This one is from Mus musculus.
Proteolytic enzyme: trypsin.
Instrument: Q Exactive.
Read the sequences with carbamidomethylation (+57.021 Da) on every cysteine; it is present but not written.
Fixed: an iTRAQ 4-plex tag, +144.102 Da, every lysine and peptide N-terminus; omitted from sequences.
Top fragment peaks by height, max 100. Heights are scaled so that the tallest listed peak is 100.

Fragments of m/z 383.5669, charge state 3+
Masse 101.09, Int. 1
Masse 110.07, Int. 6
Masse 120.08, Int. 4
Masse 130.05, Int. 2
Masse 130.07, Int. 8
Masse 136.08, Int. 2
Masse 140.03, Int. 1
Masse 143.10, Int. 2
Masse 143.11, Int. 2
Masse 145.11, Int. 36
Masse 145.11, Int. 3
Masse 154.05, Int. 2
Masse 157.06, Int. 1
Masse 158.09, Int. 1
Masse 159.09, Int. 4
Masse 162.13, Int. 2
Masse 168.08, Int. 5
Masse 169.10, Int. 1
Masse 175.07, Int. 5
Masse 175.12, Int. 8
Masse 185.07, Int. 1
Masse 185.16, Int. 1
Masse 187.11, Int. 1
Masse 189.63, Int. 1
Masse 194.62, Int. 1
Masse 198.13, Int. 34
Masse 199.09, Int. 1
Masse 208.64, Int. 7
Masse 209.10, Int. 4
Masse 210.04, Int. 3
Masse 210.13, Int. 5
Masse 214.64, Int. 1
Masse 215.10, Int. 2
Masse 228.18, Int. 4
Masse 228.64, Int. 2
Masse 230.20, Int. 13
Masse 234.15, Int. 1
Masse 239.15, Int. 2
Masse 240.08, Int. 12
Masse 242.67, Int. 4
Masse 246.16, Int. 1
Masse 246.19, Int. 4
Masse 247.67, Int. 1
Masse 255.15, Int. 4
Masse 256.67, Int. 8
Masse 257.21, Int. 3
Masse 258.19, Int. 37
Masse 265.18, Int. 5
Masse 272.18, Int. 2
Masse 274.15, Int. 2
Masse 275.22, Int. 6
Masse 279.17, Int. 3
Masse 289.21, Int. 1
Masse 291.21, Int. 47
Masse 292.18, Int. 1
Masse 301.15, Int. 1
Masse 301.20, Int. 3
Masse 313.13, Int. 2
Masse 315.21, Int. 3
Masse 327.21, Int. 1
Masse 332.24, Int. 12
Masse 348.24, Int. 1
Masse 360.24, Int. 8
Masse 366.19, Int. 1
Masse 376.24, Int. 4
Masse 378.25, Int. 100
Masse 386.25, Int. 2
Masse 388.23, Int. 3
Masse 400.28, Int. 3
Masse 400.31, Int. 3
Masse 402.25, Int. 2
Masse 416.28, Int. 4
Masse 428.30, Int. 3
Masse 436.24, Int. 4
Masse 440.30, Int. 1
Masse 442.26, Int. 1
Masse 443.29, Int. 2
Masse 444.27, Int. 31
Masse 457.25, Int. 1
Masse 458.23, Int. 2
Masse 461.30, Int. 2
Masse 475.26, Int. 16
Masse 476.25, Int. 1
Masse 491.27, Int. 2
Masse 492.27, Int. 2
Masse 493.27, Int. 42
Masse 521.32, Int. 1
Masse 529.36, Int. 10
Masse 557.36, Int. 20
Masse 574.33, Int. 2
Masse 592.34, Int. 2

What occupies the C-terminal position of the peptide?
It is lysine (K).

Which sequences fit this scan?
IWLVDSK, confident

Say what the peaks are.
intact tag 145.11
imm(W) 159.09
int VD-CO 187.11
y2++ 189.63
int VD 215.10
a1+ 230.20
b1+ 258.19
y1+ 291.21
y2-H2O+ 360.24
y2+ 378.25
a2+ 416.28
b2+ 444.27
y3-H2O+ 475.26
y3-NH3+ 476.25
y3+ 493.27
a3+ 529.36
b3+ 557.36
y4-H2O+ 574.33
y4+ 592.34

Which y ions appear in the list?
y1, y2, y3 and y4.

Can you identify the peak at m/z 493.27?
m/z 493.27, ion y3+, the last 3 residues (DSK), charge 1+.